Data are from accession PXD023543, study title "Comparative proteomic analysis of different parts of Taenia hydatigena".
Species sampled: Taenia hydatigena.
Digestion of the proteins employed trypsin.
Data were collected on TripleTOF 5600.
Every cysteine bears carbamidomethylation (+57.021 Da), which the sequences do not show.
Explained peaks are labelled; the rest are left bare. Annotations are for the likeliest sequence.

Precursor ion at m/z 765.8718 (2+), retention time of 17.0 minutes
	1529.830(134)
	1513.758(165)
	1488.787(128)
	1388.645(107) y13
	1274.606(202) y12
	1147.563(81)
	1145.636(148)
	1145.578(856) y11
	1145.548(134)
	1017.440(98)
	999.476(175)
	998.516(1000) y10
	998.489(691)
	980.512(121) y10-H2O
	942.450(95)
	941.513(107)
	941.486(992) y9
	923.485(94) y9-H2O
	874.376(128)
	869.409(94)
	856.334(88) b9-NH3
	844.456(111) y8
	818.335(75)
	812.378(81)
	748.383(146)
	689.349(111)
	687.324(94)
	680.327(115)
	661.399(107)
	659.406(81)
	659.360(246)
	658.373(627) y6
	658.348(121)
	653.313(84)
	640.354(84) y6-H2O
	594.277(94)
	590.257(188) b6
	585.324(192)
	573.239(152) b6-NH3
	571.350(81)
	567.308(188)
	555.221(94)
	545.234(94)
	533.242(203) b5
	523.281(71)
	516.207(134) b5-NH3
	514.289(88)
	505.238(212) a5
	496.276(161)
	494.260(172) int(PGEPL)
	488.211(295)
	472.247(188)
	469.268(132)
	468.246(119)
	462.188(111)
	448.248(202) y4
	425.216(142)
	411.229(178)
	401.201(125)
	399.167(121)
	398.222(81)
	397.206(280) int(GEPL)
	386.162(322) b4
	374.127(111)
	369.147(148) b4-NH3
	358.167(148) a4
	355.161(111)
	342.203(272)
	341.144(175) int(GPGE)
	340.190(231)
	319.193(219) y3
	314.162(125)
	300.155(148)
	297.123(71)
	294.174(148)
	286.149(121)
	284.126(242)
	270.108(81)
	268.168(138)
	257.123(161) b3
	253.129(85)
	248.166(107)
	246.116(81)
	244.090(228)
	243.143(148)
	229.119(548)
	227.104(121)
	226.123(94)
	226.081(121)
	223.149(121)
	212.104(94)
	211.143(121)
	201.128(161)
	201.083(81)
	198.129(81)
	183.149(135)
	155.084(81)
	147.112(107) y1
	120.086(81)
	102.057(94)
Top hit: AANEFGPGEPLEATK (0.99)
Mods: none | Molecular formula: C67H103N17O24 | Calculated mass: 1529.7362 Da | Precursor mass error: -4.7 ppm | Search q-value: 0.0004 | Measured neutral mass: 1529.729 Da